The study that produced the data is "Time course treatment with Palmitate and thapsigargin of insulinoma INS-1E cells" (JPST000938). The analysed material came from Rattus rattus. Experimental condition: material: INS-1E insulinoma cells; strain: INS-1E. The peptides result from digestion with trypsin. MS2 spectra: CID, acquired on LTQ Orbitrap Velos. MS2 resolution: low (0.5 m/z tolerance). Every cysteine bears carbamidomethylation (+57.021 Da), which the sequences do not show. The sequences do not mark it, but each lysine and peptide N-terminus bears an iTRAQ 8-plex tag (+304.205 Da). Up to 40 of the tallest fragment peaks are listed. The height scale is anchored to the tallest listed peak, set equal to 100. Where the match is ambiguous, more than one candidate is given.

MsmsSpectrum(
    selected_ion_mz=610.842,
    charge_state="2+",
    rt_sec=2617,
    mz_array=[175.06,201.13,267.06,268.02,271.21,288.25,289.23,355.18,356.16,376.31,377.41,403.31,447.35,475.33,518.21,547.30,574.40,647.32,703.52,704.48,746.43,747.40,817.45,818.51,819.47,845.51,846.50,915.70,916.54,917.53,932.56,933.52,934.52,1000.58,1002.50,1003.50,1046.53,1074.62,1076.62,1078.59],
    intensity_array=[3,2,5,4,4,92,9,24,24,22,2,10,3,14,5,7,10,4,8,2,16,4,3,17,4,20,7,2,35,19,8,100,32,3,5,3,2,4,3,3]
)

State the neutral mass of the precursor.
The m/z less the proton mass (1.00728), all multiplied by 2, is 1219.669 Da.

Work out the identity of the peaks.
y1 +R 175.06, y2 +L 288.25, y3 +D 403.31, y4 +D 518.21, y5 +E 647.32, y6 +V 746.43, y7 +V 845.51, b1 +A 376.31, b2 +V 475.33, b3 +V 574.40, b4 +E 703.52, b5 +D 818.51, b6 +D 933.52, b7 +L 1046.53, y2-NH3 271.21, a2 447.35, b1 iso1 377.41, b4 iso1 704.48, y6 iso1 747.40, b5 iso1 819.47, y7 iso1 846.50, b6 iso1 934.52

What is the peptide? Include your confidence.
AVVEDDLR (0.99)